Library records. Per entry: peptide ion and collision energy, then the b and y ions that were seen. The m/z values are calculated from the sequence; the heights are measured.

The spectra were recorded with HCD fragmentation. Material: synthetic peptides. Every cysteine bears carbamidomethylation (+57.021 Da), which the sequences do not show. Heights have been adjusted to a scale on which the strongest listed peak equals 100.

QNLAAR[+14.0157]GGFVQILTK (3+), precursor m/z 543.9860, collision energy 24
147.1128 4 y1
243.1088 7 b2
248.1605 8 y2
301.6972 1 y5^2
351.2314 5 y6^2
356.1928 4 b3
361.2445 5 y3
424.7657 1 y7^2
474.3286 6 y4
566.8455 18 y10^2
578.8147 2 b11^2
602.3641 75 y11^2
635.3568 2 b12^2
637.8826 100 y12^2
694.4246 52 y13^2
701.4556 13 y6
751.4461 16 y14^2
848.5240 4 y7
905.5455 1 y8
962.5670 2 y9

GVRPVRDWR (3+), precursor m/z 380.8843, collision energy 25
157.0972 6 b2
175.1190 8 y1
313.1983 7 b3
333.2139 7 b6^2
361.1983 91 y2
390.7274 100 b7^2
414.7274 26 y6^2
476.2252 6 y3
483.7670 5 b8^2
492.7780 17 y7^2
509.3195 4 b5
542.3121 28 y8^2

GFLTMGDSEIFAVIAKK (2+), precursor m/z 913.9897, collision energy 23
147.1128 17 y1
205.0972 26 b2
275.2078 13 y2
318.1812 40 b3
346.2449 45 y3
419.2289 63 b4
459.3289 52 y4
550.2694 21 b5
558.3973 15 y5
607.2908 4 b6
629.4344 18 y6
639.3586 7 y12^2
704.8788 21 y13^2
722.3178 20 b7
755.4027 77 y14^2
776.5029 26 y7
809.3498 5 b8
811.9448 54 y15^2
885.4789 7 y16^2
889.5870 25 y8
938.3924 7 b9
1018.6295 15 y9
1051.4764 11 b10
1105.6616 39 y10
1198.5449 3 b11
1220.6885 24 y11
1269.5820 3 b12
1277.7100 100 y12
1368.6504 11 b13
1408.7505 32 y13
1481.7345 4 b14
1509.7981 18 y14

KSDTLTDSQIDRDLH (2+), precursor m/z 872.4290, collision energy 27
156.0768 100 y1
269.1608 47 y2
331.1612 36 b3
384.1878 7 y3
432.2089 8 b4
540.2889 39 y4
545.2930 21 b5
646.3406 7 b6
655.3158 16 y5
707.3521 25 y12^2
738.3522 33 b13^2
761.3676 56 b7
764.8655 24 y13^2
768.3999 15 y6
794.8943 74 b14^2
808.3815 59 y14^2
848.3996 7 b8
896.4584 11 y7
976.4582 8 b9
983.4905 71 y8
1089.5422 6 b10
1098.5175 30 y9
1199.5651 50 y10
1204.5692 17 b11
1312.6492 15 y11
1413.6969 6 y12
1475.6973 11 b13
1588.7812 5 b14

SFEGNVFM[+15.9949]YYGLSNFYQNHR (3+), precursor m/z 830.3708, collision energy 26
175.1190 40 y1
235.1077 89 b2
312.1779 6 y2
364.1503 23 b3
421.1718 6 b4
426.2208 15 y3
533.2466 4 y8^2
535.2147 4 b5
554.2794 17 y4
589.7887 4 y9^2
634.2831 21 b6
699.8311 11 y11^2
717.3427 21 y5
781.3515 28 b7
854.8805 26 y13^2
864.4111 15 y6
928.4147 100 y14^2
977.9489 23 y15^2
978.4540 62 y7
1034.9703 13 y16^2
1063.4811 40 y17^2
1065.4861 47 y8
1128.0023 38 y18^2
1235.5916 21 y10
1398.6549 6 y11

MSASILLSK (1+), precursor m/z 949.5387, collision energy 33
147.1128 30 y1
219.0798 21 b2
234.1448 87 y2
290.1169 41 b3
347.2289 97 y3
377.1489 73 b4
460.3130 100 y4
490.2330 74 b5
603.3171 53 b6
660.4291 27 y6

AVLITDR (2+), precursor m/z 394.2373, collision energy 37
171.1128 49 b2
175.1190 100 y1
284.1969 4 b3
290.1459 9 y2
391.1936 69 y3
504.2776 75 y4
617.3617 98 y5
716.4301 2 y6

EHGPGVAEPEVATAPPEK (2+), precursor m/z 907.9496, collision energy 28
147.1128 2 y1
267.1088 37 b2
324.1302 19 b3
373.2082 10 y3
470.2609 100 y4
478.2045 3 b5
541.2980 10 y5
551.7618 1 b11^2
577.2729 15 b6
587.2804 1 b12^2
642.3457 5 y6
648.3100 8 b7
713.3828 7 y7
746.3881 6 y15^2
774.8989 15 y16^2
777.3526 15 b8
812.4512 2 y8
843.4283 8 y17^2
1003.4479 2 b10
1038.5466 30 y10
1102.5164 2 b11
1167.5892 11 y11
1173.5535 2 b12
1238.6263 26 y12
1274.6012 2 b13
1337.6947 2 y13
1345.6383 15 b14
1394.7162 2 y14
1491.7689 8 y15
1548.7904 12 y16

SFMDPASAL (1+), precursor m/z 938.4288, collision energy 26
235.1077 12 b2
290.1711 4 y3
366.1482 2 b3
458.2609 100 y5
481.1751 16 b4
573.2878 14 y6
578.2279 5 b5
649.2650 29 b6
704.3284 4 y7
736.2971 38 b7
807.3342 63 b8

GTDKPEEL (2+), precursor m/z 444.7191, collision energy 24
132.1019 74 y1
159.0764 39 b2
261.1445 5 y2
274.1034 2 b3
314.6505 2 b6^2
379.1718 12 b7^2
402.1983 4 b4
416.2083 8 y7^2
487.2399 19 y4
499.2511 2 b5
615.3348 11 y5
628.2937 32 b6
730.3618 77 y6
757.3363 100 b7

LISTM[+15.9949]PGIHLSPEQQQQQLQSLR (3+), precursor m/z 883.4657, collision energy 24
175.1190 9 y1
227.1754 38 b2
288.2030 4 y2
314.2074 10 b3
375.2350 22 y3
415.2551 4 b4
436.7511 1 y7^2
500.7803 4 y8^2
503.2936 19 y4
562.2905 15 b5
564.8096 4 y9^2
583.8156 2 b11^2
616.3777 16 y5
628.8389 6 y10^2
741.8866 33 y12^2
744.4363 20 y6
760.8925 4 b14^2
785.4026 7 y13^2
824.9218 6 b15^2
829.4488 2 b8
841.9446 2 y14^2
872.4948 22 y7
888.9511 7 b16^2
910.4741 14 y15^2
952.9803 5 b17^2
966.5077 2 b9
967.0161 1 y16^2
995.5269 4 y17^2
1000.5534 20 y8
1017.0096 6 b18^2
1044.0532 85 y18^2
1073.5516 2 b19^2
1079.5918 2 b10
1117.5709 15 y19^2
1128.6119 11 y9
1137.5809 4 b20^2
1166.6238 12 b11
1168.0948 12 y20^2
1211.6108 100 y21^2
1256.6705 4 y10
1268.1528 4 y22^2
1392.7191 4 b13
1482.7660 6 y12
1520.7777 2 b14
1569.7980 4 y13
1648.8363 1 b15
1682.8821 1 y14